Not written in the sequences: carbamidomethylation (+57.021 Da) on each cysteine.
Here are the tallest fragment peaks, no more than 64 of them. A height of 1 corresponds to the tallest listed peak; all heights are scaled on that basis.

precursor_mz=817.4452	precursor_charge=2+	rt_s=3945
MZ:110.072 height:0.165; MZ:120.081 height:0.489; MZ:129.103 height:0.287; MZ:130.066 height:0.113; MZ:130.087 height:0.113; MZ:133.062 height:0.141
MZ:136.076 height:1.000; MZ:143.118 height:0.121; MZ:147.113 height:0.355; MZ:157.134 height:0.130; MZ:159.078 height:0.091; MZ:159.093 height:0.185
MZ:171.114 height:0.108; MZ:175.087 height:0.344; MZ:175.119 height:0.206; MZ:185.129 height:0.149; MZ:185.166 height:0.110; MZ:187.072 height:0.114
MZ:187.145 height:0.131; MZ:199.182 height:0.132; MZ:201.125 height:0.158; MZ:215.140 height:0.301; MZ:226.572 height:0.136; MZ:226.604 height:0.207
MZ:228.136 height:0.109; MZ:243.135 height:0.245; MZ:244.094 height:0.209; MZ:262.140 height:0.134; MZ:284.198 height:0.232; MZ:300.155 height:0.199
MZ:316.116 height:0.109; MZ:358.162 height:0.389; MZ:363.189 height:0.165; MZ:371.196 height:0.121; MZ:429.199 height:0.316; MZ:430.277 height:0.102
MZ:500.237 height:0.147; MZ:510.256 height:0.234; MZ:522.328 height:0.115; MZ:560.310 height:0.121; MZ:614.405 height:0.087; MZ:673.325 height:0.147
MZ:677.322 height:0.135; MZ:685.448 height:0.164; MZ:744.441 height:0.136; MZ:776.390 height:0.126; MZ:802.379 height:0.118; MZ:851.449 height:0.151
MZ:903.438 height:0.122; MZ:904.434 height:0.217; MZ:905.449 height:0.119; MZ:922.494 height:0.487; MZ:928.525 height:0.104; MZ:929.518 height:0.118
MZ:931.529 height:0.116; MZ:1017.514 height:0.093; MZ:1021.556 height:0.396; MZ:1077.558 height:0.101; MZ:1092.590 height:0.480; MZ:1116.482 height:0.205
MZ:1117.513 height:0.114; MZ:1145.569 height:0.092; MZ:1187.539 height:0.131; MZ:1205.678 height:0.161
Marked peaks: 129.103 y1-H2O, 130.087 y1-NH3, 136.076 imm Y, 147.113 y1, 215.140 a2, 243.135 b2, 284.198 int. LAV, 300.155 int. DAL, 316.116 int. EDA, 358.162 b3, 371.196 int. DALA, 429.199 b4, 522.328 y4, 851.449 y7, 905.449 y8-NH3, 922.494 y8, 1021.556 y9, 1092.590 y10, 1205.678 y11
Plausible peptides:
1) LEDALAVAEAEYLVK (0.99)
Mods: none
Chemical formula: C74H120N16O25
Theoretical neutral mass: 1632.8611 Da
Mass error: +9.0 ppm
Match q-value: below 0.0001
Precursor neutral mass: 1632.876 Da

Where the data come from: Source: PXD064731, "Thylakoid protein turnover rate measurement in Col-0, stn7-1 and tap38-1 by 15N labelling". The sample was obtained from Arabidopsis thaliana. The sample: strain: Col-0; genotype: wild type; treatment: 15N metabolic labelling. Protease: trypsin. Fragmentation was carried out by HCD, with Orbitrap Exploris 240 as the instrument.